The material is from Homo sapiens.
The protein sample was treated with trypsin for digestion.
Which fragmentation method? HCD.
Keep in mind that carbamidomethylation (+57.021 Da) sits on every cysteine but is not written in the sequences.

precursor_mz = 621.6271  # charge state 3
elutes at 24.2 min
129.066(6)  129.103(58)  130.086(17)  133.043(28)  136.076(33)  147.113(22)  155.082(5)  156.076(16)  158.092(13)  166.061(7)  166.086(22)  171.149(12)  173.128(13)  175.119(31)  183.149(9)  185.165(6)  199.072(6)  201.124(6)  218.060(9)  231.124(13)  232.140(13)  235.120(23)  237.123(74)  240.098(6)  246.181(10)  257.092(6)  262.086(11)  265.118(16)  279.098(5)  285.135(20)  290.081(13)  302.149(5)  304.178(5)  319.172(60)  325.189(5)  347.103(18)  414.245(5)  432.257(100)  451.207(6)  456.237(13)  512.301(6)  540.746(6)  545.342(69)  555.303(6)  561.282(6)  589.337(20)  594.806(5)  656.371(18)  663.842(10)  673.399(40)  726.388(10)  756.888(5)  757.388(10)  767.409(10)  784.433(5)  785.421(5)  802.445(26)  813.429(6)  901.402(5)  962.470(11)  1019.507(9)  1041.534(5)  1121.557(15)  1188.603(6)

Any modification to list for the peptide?
Yes, namely carbamylation on the N-terminus.

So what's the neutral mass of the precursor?
(m/z − 1.00728) × 3 = 1861.859 Da.

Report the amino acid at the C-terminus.
Arginine [R].

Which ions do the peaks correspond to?
y1 = 175.119 | y2 = 232.140 | y3 = 319.172 | y4 = 432.257 | y5 = 545.342 | y6 = 673.399 | y7 = 802.445 | y8 = 962.470 | y9 = 1019.507 | b3 = 456.237 | b4 = 555.303 | b7 = 901.402 | b7²⁺ = 451.207 | y1-NH3 = 158.092 | y3-NH3 = 302.149 | y4-H2O = 414.245 | y6-NH3 = 656.371 | y7-H2O = 784.433 | y7-NH3 = 785.421 | int(LS-CO) = 173.128 | int(LS) = 201.124 | int(GC) = 218.060 | int(CE-CO) = 262.086 | int(HF) = 285.135 | int(CE) = 290.081 | int(CEG) = 347.103 | Imm-C(cam) = 133.043

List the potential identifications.
[Carbamyl]-KHFVCEGCEQLLSGR - 99%

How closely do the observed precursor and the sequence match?
We calculate m/z 621.6261, so the error is +1.7 ppm.

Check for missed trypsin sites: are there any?
Yes, 1: after K1.

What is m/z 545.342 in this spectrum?
Ion: y5. m/z: 545.342. Corresponds to the last 5 residues (LLSGR), charge 1+.

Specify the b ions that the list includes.
b3, b4 and b7.